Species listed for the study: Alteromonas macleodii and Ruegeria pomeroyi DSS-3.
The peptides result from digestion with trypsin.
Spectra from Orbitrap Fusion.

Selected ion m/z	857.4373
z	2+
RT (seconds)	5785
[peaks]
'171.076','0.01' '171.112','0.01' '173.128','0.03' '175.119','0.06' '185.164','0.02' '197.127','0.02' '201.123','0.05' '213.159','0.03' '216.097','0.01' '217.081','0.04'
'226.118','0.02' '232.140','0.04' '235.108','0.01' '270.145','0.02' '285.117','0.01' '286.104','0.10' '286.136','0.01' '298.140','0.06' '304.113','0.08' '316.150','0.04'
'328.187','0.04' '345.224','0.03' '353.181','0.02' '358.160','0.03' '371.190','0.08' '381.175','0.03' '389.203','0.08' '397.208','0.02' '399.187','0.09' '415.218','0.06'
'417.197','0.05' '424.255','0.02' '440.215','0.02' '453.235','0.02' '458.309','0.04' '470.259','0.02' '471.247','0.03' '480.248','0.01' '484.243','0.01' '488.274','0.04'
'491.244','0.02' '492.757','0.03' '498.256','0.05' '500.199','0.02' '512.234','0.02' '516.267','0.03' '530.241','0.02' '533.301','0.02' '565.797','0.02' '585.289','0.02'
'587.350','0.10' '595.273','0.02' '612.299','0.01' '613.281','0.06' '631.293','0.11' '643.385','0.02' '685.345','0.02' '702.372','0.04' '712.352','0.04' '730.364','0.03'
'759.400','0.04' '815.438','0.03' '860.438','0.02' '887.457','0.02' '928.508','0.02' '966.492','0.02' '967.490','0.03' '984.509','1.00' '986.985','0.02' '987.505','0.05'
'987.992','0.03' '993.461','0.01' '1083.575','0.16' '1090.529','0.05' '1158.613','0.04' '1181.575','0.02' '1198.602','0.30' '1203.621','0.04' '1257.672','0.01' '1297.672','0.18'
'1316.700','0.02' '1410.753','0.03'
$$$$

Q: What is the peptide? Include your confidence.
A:
1) TN[+0.9840]SIVDVPQGDELLGR: 0.95

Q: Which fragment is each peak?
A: 171.112 = int(LG), 173.128 = int(SI-CO), 175.119 = y1, 185.164 = int(IV-CO), 197.127 = int(VP), 201.123 = int(SI), 213.159 = int(IV), 217.081 = b2, 226.118 = int(PQ), 232.140 = y2, 286.104 = b3-H2O, 298.140 = int(N[+0.9840]SI-H2O), 304.113 = b3, 316.150 = int(N[+0.9840]SI), 328.187 = int(IVD), 345.224 = y3, 358.160 = int(DEL), 389.203 = a4, 399.187 = b4-H2O, 415.218 = int(N[+0.9840]SIV), 417.197 = b4, 440.215 = int(DVPQ), 458.309 = y4, 471.247 = int(DELL), 484.243 = y9-NH3++, 488.274 = a5, 492.757 = y9++, 498.256 = b5-H2O, 516.267 = b5, 587.350 = y5, 613.281 = b6-H2O, 631.293 = b6, 685.345 = y6-NH3, 702.372 = y6, 712.352 = b7-H2O, 730.364 = b7, 759.400 = y7, 887.457 = y8, 966.492 = y9-H2O, 967.490 = y9-NH3, 984.509 = y9, 1083.575 = y10, 1181.575 = y11-NH3, 1198.602 = y11, 1297.672 = y12, 1410.753 = y13

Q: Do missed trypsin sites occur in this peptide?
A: The peptide contains none.

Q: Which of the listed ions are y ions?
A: y1, y2, y3, y4, y5, y6, y7, y8, y9, y10, y11, y12 and y13.

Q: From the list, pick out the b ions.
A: b2, b3, b4, b5, b6 and b7.